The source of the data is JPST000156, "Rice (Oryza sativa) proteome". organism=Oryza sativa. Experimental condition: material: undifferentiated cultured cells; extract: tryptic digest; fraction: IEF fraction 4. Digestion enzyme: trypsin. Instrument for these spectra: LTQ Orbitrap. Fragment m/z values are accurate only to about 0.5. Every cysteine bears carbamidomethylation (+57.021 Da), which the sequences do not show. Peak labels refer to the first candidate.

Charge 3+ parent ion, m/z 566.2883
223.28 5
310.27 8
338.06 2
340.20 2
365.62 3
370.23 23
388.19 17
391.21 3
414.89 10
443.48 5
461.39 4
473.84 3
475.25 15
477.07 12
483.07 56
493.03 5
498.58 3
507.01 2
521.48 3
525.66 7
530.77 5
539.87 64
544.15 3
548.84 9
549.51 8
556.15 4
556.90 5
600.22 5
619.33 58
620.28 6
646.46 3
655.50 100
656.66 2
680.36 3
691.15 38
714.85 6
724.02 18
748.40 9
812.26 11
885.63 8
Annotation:
338.06 → y2 +YR
619.33 → y5 +PAI
310.27 → y5++
748.40 → y6 +E
549.51 → y9++ +IVH
655.50 → y11++ +PD
724.02 → y12++ +H
483.07 → y12+++
388.19 → b3 +SYH
600.22 → b5 +PD
812.26 → b7 +IV
475.25 → b8++ +H
539.87 → b9++ +E
680.36 → b12++ +PAI
714.85 → y12-H2O++
370.23 → b3-H2O
530.77 → b9-H2O++
620.28 → y5 M+1
Proposed sequence: SYHPDIVHEPAIYR (confidence 0.99)
Modifications: none
Calculated mass: 1695.8369 Da
Matched intensity: 75%
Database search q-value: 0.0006
Protein: Cyanate hydratase (CYN, Q9FWK4)
Location: 81-94
Order not shown by the fragments: S1-Y2, P4-D5, I6-V7, P10-I12, Y13-R14